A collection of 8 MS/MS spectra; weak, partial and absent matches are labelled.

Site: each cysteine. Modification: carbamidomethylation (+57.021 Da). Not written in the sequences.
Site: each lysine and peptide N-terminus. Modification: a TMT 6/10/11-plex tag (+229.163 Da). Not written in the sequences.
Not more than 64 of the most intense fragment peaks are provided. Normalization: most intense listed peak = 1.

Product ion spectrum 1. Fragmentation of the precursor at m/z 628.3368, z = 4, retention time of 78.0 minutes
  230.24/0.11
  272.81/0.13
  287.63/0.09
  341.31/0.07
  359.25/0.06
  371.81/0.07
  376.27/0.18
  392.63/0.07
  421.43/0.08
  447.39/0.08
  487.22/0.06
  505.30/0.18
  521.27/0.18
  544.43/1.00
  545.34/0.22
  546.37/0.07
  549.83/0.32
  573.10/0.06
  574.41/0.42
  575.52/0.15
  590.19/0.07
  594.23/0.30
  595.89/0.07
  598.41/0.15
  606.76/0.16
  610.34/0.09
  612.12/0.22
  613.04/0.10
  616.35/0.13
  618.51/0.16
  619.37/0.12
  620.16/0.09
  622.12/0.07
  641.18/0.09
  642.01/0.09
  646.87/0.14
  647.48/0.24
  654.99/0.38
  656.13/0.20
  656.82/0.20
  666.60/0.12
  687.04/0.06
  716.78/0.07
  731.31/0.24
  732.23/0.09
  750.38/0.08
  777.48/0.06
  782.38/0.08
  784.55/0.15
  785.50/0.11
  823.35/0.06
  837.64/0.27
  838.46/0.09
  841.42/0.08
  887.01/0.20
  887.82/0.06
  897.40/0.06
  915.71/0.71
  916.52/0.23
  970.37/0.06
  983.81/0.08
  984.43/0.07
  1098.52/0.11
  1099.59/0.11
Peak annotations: {"376.27": "y1", "447.39": "y2", "544.43": "y3", "272.81": "y3++", "341.31": "y4++", "594.23": "y14+++", "487.22": "b2", "616.35": "b3", "731.31": "b4", "666.60": "b9++", "716.78": "b10++", "887.01": "b13++", "915.71": "b14++", "598.41": "b3-H2O", "837.64": "y6 or b12++", "545.34": "y3 isotope", "732.23": "b4 isotope"}
Candidate sequences:
* EQEDTVREDTIQVGHPAK [confident, 99%]
Modifications: only the fixed ones; Elemental formula: C101[13C]8H178N28[15N]2O37; Precursor mass error: +0.1 ppm; From protein: EF-hand calcium-binding domain-containing protein 4B (CRACR2A, Q9BSW2)

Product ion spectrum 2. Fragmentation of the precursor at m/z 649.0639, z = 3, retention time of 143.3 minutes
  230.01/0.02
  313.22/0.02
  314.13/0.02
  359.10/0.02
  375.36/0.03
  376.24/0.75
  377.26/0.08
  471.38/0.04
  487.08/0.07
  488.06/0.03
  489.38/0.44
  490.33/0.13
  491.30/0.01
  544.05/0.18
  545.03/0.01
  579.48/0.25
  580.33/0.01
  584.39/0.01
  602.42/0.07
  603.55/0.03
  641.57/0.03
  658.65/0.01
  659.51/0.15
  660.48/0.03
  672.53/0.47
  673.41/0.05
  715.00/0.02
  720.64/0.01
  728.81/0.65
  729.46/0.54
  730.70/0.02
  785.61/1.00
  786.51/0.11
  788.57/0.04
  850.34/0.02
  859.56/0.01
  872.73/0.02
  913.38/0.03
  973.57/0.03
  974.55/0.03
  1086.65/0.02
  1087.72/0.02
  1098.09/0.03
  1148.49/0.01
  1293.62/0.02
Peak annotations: {"376.24": "y1", "489.38": "y2", "602.42": "y3", "659.51": "y4", "788.57": "y5", "859.56": "y6", "973.57": "b7", "1086.65": "b8", "544.05": "b8++", "579.48": "b9++", "672.53": "b11++", "785.61": "b13++", "471.38": "y2-H2O", "641.57": "y4-H2O", "728.81": "b12++ or y12++", "377.26": "y1 isotope", "603.55": "y3 isotope", "660.48": "y4 isotope", "1087.72": "b8 isotope"}
Candidate sequences:
* LFPSEAVIAEGILK [confident, 99%]
Modifications: only the fixed ones; Elemental formula: C86[13C]8H155N17[15N]2O24; Precursor mass error: -0.1 ppm; From protein: Amphoterin-induced protein 2 (AMIGO2, Q86SJ2)

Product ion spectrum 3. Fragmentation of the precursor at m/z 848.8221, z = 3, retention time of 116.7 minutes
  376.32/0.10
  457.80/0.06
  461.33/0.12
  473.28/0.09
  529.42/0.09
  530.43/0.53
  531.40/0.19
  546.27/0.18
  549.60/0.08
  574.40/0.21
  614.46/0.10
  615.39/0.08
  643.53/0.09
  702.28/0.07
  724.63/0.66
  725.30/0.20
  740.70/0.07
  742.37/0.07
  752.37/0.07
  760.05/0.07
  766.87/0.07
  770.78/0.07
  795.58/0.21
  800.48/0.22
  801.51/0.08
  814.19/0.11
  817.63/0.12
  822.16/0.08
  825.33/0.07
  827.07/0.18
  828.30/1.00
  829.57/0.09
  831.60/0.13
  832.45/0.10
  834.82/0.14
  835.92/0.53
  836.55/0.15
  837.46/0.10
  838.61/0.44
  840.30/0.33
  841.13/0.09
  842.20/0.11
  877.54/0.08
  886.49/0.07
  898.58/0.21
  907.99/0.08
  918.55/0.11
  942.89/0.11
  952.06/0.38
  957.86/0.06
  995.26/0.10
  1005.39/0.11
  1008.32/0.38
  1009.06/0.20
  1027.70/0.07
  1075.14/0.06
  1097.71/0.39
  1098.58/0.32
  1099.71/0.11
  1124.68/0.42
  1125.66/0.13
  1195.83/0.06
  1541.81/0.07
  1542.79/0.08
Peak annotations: {"376.32": "y1", "530.43": "y3", "643.53": "y4", "724.63": "y13++", "760.05": "y14++", "702.28": "b5", "898.58": "b7", "1097.71": "b9", "549.60": "b9++", "752.37": "b14++", "795.58": "b15++", "1008.32": "b19++", "822.16": "b16-H2O++", "531.40": "y3 isotope", "1098.58": "b9 isotope"}
Candidate sequences:
* AQSVSPVQAPPPGGSAQLLPGK [fairly confident, 90%]
Modifications: only the fixed ones; Elemental formula: C108[13C]8H192N28[15N]2O33; Precursor mass error: -1.3 ppm; From protein: Protein capicua homolog (CIC, Q96RK0)

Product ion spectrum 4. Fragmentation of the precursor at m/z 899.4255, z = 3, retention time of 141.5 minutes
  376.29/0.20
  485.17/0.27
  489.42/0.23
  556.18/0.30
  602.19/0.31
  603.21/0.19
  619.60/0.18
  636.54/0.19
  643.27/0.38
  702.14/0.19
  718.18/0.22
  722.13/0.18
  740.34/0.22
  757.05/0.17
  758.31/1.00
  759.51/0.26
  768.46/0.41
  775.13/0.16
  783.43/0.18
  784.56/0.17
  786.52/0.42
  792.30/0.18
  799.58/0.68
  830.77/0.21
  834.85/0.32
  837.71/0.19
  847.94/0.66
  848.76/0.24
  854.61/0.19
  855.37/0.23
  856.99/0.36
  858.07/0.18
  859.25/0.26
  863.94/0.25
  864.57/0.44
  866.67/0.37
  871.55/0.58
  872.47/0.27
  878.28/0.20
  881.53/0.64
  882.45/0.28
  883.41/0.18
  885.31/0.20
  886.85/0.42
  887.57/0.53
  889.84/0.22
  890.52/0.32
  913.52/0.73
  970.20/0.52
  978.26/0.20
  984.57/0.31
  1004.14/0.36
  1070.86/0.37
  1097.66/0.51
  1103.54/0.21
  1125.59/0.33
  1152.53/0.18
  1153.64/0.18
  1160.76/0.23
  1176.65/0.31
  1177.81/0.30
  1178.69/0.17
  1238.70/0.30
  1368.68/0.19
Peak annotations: {"485.17": "y3", "556.18": "y4", "643.27": "y5", "758.31": "y6", "871.55": "y7", "984.57": "y8", "786.52": "y13++", "1125.59": "b8", "1238.70": "b9", "792.30": "b12++", "856.99": "b13++", "913.52": "b14++", "970.20": "b15++", "1070.86": "b17++", "740.34": "y6-H2O", "783.43": "b12-H2O++", "847.94": "b13-H2O++", "1097.66": "b18-H2O++ or a8", "759.51": "y6 isotope", "872.47": "y7 isotope"}
Candidate sequences:
* SPSQDFSFIEDTEILDSAM[Oxidation]YR [fairly confident, 90%]
Modifications: oxidation on M19; Elemental formula: C115[13C]4H179N26[15N]O42S; Precursor mass error: +0.8 ppm; From protein: 182 kDa tankyrase-1-binding protein (TNKS1BP1, Q9C0C2)

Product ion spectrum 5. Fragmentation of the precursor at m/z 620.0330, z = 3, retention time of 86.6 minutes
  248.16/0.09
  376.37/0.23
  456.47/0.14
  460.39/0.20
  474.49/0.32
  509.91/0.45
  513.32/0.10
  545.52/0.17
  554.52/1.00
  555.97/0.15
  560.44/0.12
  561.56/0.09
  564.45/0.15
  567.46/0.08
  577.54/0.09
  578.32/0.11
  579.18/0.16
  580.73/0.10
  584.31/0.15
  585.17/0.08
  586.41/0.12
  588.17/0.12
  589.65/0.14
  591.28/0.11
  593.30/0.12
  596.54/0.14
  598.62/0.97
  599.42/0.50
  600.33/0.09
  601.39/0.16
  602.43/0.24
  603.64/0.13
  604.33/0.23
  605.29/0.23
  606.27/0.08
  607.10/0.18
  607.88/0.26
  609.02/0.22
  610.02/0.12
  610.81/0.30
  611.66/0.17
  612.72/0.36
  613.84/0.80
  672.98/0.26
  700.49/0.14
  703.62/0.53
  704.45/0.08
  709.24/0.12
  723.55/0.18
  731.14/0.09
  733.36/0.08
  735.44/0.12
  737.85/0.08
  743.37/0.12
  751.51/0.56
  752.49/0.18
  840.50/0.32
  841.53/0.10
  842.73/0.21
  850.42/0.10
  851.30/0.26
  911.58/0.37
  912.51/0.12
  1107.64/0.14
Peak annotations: {"703.62": "y7", "840.50": "y8", "911.58": "y9", "456.47": "y9++", "1107.64": "y11", "554.52": "y11++", "513.32": "b3", "751.51": "b5", "376.37": "b5++", "474.49": "b7++", "509.91": "b8++", "578.32": "b9++", "842.73": "b15++", "704.45": "y7 isotope", "752.49": "b5 isotope", "841.53": "y8 isotope", "912.51": "y9 isotope"}
Candidate sequences:
* GLLTHPVAHSGASILR [fairly confident, 90%]
Modifications: only the fixed ones; Elemental formula: C80[13C]4H141N24[15N]O22; Precursor mass error: -0.9 ppm; From protein: Folylpolyglutamate synthase, mitochondrial (FPGS, Q05932)

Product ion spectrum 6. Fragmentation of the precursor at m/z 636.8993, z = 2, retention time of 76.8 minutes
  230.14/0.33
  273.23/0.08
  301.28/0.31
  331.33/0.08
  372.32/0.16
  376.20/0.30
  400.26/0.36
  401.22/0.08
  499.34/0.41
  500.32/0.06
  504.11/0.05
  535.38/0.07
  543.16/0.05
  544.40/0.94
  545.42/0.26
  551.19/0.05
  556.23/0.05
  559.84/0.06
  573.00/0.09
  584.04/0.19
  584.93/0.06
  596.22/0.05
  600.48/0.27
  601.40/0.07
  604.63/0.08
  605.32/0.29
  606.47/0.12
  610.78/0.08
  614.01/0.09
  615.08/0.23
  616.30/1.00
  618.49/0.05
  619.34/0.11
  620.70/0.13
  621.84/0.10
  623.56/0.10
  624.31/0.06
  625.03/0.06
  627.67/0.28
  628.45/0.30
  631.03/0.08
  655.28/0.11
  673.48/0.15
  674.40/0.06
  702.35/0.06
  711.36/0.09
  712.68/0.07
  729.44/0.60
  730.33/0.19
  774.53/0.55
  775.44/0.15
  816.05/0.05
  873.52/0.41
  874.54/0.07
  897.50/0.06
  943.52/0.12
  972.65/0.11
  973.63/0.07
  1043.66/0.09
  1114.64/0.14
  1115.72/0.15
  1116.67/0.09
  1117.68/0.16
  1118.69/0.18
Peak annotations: {"376.20": "y1", "544.40": "y3", "673.48": "y4", "774.53": "y5", "873.52": "y6", "972.65": "y7", "301.28": "b1", "400.26": "b2", "499.34": "b3", "600.48": "b4", "729.44": "b5", "897.50": "b7", "711.36": "b5-H2O", "273.23": "a1", "372.32": "a2", "401.22": "b2 isotope", "500.32": "b3 isotope", "545.42": "y3 isotope", "601.40": "b4 isotope", "674.40": "y4 isotope", "730.33": "b5 isotope", "775.44": "y5 isotope", "874.54": "y6 isotope", "973.63": "y7 isotope"}
Candidate sequences:
* AVVTEPAK [confident, 99%]
Modifications: only the fixed ones; Elemental formula: C52[13C]8H103N11[15N]2O16; Precursor mass error: -1.1 ppm; From protein: Zinc finger protein 638 (ZNF638, Q14966)

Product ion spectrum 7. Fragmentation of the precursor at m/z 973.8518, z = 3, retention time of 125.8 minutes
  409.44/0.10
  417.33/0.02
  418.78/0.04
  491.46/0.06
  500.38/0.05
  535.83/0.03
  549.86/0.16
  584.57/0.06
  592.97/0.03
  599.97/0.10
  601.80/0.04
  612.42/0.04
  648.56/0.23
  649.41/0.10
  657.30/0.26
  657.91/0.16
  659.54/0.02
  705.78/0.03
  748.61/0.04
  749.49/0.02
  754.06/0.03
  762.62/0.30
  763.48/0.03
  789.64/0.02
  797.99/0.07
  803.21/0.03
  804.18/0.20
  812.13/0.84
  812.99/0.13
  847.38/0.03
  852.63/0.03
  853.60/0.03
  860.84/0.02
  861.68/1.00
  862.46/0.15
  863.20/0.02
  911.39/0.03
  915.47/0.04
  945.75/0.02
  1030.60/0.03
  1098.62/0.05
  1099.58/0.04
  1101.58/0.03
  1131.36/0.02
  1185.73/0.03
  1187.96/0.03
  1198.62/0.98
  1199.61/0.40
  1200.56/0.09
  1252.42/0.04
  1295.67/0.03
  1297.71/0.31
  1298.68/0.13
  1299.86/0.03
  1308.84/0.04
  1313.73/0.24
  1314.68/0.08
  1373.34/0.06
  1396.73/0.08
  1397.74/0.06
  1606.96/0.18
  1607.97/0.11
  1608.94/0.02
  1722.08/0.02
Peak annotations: {"417.33": "y3", "659.54": "y5", "915.47": "y7", "1030.60": "y8", "1101.58": "y9", "1198.62": "y10", "599.97": "y10++", "1297.71": "y11", "1396.73": "y12", "1606.96": "y14", "804.18": "y14++", "612.42": "b4", "749.49": "b5", "418.78": "b6++", "500.38": "b7++", "1098.62": "b8", "549.86": "b8++", "1185.73": "b9", "1313.73": "b10", "657.30": "b10++", "762.62": "b12++", "812.13": "b13++", "1722.08": "b14", "861.68": "b14++", "945.75": "b16++", "1131.36": "b19++", "1252.42": "b21++", "1308.84": "b22++", "1373.34": "b23++", "1295.67": "b10-H2O", "648.56": "b10-H2O++", "852.63": "b14-H2O++", "1099.58": "b8 isotope", "1199.61": "y10 isotope", "1298.68": "y11 isotope", "1314.68": "b10 isotope", "1397.74": "y12 isotope", "1607.97": "y14 isotope"}
Candidate sequences:
* LPGDHSYVSQPLVVPADQQLEIER [confident, 99%]
Modifications: only the fixed ones; Elemental formula: C127[13C]4H208N33[15N]O41; Precursor mass error: -0.2 ppm; From protein: Protein FAM171A1 (FAM171A1, Q5VUB5)

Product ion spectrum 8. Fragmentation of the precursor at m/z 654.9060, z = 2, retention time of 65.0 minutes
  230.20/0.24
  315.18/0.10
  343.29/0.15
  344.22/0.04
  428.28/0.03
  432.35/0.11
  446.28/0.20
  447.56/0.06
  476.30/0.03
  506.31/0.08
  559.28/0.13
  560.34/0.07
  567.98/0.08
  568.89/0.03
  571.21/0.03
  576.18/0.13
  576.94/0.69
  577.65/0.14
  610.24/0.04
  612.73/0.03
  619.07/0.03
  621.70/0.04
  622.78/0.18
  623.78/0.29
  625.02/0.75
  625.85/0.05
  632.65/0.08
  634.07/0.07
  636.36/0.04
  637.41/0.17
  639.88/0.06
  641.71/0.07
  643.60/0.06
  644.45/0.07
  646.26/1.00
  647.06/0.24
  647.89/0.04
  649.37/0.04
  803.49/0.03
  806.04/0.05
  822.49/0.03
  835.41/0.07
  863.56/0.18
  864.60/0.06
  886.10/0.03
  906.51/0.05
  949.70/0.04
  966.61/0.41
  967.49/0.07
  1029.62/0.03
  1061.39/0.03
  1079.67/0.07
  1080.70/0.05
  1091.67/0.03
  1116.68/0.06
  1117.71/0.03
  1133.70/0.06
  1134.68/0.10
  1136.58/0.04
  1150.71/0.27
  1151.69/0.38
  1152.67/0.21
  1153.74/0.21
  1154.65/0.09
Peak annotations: {"446.28": "y4", "803.49": "y5", "966.61": "y6", "343.29": "b1", "506.31": "b2", "863.56": "b3", "1134.68": "b6", "428.28": "y4-H2O", "1029.62": "b5-H2O", "1116.68": "b6-H2O", "315.18": "a1", "646.26": "prec-H2O++", "864.60": "b3 isotope", "967.49": "y6 isotope"}
Candidate sequences:
* IYKPSSR [tentative, 55%]

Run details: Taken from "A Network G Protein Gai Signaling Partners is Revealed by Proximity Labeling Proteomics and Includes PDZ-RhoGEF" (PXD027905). This sample is of Homo sapiens origin. The study used BioID2 proximity labeling in intact cells to find proteins that selectively interact with the GTP-bound (active) form of Gαi1. Biotinylated proteins from cells expressing BioID2-tagged Gαi1 constructs, including a constitutively active mutant, were compared by TMT 10-plex quantitative proteomics. All conditions are multiplexed in one pooled, fractionated sample. Digested with trypsin. Instrument and fragmentation method: Orbitrap Fusion, CID. Fragment masses are of low resolution, good to about 0.5 m/z.